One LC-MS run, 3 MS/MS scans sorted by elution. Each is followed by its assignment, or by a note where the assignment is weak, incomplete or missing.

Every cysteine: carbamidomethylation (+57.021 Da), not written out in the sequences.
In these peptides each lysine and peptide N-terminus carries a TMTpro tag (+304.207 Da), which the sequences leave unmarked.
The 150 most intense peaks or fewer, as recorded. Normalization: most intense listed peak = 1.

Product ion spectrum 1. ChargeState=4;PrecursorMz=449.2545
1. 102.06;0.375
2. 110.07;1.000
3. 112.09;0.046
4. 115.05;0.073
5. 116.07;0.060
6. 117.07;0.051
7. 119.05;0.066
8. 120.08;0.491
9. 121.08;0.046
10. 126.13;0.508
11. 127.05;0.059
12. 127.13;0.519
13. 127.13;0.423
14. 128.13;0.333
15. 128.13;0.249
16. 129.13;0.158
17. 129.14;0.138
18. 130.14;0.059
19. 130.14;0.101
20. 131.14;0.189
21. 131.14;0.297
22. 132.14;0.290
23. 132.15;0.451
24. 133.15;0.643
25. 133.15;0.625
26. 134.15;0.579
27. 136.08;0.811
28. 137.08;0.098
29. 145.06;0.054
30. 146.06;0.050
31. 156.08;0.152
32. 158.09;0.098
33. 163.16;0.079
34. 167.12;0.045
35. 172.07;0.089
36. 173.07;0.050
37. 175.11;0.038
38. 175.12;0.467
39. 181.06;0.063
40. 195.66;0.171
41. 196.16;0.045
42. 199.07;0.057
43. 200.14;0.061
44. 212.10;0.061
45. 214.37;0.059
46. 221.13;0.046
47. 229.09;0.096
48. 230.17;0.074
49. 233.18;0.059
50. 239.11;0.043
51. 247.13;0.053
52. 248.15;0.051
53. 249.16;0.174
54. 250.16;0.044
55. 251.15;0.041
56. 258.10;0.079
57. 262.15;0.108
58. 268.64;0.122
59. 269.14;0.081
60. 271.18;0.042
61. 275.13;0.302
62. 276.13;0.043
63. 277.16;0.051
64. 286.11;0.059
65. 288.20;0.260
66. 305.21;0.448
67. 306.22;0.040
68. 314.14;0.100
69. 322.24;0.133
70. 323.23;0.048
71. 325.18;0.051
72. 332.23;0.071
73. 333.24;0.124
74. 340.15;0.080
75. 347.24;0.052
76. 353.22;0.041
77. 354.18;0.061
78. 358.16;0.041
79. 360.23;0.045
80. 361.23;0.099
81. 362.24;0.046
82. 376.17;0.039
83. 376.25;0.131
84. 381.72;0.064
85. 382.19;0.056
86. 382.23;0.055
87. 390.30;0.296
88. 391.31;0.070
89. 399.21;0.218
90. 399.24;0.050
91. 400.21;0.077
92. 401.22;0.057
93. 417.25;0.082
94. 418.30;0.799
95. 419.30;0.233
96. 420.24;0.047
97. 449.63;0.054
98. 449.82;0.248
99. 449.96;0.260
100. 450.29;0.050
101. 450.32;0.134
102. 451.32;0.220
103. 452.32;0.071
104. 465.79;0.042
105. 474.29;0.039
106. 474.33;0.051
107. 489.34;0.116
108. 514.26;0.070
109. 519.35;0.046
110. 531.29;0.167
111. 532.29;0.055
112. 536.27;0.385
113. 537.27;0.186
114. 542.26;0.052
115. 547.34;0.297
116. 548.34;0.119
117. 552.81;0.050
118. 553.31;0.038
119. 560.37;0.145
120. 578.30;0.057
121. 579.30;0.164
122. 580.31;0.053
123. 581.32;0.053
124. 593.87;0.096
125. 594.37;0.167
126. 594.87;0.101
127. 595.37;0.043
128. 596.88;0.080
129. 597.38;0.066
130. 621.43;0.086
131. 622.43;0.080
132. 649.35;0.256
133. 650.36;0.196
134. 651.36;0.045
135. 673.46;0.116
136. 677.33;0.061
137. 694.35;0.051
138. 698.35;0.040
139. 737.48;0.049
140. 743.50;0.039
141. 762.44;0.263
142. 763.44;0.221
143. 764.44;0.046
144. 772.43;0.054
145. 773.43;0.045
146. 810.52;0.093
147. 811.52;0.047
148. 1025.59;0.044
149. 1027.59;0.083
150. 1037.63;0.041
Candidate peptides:
1. IESGGGNILIHHSR (high)
Chemical formula: C71[13C]7H129N23[15N]2O23
Precursor error: +1.1 ppm
From protein: Protein MON2 homolog (MON2, Q7Z3U7)
Species: Homo sapiens
Residues whose order the peaks leave open: S3-I8
Annotated peaks: y1+ = 175.12, y2+ = 262.15, y3+ = 399.21, y4+ = 536.27, y4++ = 268.64, y5+ = 649.35, y5++ = 325.18, y6+ = 762.44, y6++ = 381.72, b1+ = 418.30, b2+ = 547.34, y1-NH3+ = 158.09, y3-NH3+ = 382.19, a1+ = 390.30, a2+ = 519.35, internal-GGG = 172.07, internal-GGN = 229.09, internal-GGGN = 286.11, immonium E = 102.06, immonium H = 110.07, immonium R-NH3 = 112.09, whole tag = 305.21, reporter = 126.13, reporter = 127.13, reporter = 127.13, reporter = 128.13, reporter = 128.13, reporter = 129.13, reporter = 129.14, reporter = 130.14, reporter = 130.14, reporter = 131.14, reporter = 131.14, reporter = 132.14, reporter = 132.15, reporter = 133.15, reporter = 133.15, reporter = 134.15, y4++ M+1 = 269.14, whole tag M+1 = 306.22, y6++ M+1 = 382.23, a1+ M+1 = 391.31, y3+ M+1 = 400.21, b1+ M+1 = 419.30, y4+ M+1 = 537.27, b2+ M+1 = 548.34, y5+ M+1 = 650.36, y5+ M+2 = 651.36, y6+ M+1 = 763.44, y6+ M+2 = 764.44

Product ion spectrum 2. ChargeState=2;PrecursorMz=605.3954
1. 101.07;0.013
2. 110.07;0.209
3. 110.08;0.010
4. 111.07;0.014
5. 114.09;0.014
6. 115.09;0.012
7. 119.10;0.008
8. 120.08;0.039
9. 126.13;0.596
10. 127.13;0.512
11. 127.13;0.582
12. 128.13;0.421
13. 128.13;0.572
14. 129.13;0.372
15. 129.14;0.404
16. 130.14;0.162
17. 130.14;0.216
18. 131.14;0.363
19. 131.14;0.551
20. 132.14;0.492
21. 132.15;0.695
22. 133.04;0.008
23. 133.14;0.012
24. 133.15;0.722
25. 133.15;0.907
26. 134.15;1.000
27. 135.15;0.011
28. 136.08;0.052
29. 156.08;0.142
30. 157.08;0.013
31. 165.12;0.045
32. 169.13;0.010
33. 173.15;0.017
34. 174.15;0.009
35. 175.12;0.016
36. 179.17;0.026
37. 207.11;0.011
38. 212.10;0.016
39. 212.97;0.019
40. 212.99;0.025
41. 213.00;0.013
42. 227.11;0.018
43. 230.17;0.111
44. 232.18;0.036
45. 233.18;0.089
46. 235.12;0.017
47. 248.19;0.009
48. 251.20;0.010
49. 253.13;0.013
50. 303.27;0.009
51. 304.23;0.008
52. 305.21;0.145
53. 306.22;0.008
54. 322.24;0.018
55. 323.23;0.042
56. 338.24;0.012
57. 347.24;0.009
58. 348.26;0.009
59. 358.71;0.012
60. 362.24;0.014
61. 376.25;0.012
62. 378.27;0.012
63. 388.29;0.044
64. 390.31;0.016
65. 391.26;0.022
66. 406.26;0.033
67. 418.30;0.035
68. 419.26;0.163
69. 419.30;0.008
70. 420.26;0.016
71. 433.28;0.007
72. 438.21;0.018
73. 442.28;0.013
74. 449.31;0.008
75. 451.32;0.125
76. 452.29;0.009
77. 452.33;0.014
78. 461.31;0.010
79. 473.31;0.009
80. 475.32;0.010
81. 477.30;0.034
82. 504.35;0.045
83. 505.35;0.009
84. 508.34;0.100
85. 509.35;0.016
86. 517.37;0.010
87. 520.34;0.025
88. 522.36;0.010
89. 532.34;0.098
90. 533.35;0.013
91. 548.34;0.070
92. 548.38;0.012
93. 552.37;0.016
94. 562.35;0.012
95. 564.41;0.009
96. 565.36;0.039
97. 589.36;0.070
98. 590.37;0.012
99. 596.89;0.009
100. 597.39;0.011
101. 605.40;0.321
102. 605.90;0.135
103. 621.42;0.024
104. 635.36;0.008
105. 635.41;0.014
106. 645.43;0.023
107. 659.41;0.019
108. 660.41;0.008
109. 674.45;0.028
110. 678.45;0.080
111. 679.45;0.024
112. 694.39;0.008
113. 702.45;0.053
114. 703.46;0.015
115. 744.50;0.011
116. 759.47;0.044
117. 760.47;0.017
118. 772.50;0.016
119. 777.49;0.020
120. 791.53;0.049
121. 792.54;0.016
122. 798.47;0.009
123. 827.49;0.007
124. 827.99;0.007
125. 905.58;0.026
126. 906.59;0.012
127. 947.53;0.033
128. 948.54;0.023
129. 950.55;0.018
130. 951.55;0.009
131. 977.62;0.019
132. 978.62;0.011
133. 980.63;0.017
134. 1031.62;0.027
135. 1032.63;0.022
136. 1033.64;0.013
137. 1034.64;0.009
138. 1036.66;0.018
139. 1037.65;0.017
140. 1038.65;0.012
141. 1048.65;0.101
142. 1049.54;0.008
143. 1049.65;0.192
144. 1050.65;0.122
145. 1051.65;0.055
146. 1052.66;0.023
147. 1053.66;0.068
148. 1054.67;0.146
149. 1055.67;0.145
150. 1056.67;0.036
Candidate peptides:
1. AVGGLGK (low)
Annotated peaks: y1+ = 451.32, y2+ = 508.34, y3+ = 621.42, y4+ = 678.45, b1+ = 376.25, b2+ = 475.32, b3+ = 532.34, b4+ = 589.36, b5+ = 702.45, b6+ = 759.47, a1+ = 348.26, a3+ = 504.35, a5+ = 674.45, precursor-NH3++ = 596.89, precursor++ = 605.40, whole tag = 305.21, reporter = 126.13, reporter = 127.13, reporter = 127.13, reporter = 128.13, reporter = 128.13, reporter = 129.13, reporter = 129.14, reporter = 130.14, reporter = 130.14, reporter = 131.14, reporter = 131.14, reporter = 132.14, reporter = 132.15, reporter = 133.14, reporter = 133.15, reporter = 133.15, reporter = 134.15, reporter = 135.15, whole tag M+1 = 306.22, y1+ M+1 = 452.33, a3+ M+1 = 505.35, y2+ M+1 = 509.35, b3+ M+1 = 533.35, b4+ M+1 = 590.37, precursor-NH3++ M+1 = 597.39, precursor++ M+1 = 605.90, y4+ M+1 = 679.45, b5+ M+1 = 703.46, b6+ M+1 = 760.47

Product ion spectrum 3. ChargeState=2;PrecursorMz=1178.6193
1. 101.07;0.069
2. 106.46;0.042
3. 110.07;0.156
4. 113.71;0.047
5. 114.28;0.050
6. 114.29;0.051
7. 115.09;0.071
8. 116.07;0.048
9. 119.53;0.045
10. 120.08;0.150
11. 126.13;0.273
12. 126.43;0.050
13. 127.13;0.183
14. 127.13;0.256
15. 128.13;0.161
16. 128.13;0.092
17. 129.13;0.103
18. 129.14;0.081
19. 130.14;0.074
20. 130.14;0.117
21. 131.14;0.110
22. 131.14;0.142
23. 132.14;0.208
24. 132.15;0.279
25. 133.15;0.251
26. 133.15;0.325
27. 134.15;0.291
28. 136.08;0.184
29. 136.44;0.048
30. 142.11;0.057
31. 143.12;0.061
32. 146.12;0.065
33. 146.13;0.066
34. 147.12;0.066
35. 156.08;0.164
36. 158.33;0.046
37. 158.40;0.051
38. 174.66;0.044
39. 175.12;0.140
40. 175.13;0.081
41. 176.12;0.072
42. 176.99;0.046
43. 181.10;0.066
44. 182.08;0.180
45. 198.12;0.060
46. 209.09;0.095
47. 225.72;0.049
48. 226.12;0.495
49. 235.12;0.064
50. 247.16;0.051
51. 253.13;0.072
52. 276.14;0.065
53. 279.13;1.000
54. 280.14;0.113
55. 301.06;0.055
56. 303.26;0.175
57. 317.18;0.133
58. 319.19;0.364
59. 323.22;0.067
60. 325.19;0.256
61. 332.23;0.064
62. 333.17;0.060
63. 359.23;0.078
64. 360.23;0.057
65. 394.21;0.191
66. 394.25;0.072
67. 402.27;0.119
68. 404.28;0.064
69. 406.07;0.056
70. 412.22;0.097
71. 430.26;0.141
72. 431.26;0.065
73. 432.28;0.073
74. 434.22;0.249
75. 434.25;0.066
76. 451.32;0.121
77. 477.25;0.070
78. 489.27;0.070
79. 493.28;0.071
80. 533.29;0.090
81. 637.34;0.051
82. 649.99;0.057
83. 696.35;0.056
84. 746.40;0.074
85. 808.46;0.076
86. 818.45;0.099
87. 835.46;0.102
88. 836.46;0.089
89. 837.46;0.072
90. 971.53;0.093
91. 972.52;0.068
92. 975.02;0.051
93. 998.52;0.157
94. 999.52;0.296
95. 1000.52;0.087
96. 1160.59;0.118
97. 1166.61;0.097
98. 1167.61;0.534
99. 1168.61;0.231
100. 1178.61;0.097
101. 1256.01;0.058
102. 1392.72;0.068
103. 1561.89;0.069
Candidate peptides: no reliable match

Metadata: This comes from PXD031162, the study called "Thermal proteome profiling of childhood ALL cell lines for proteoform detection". organism=Homo sapiens. Recorded for this sample: material: cells; health: childhood B cell precursor acute lymphoblastic leukemia; extract: soluble protein after heat treatment; fraction: 55. The peptides result from digestion with trypsin. Instrument: Q Exactive HF (fragmentation by HCD).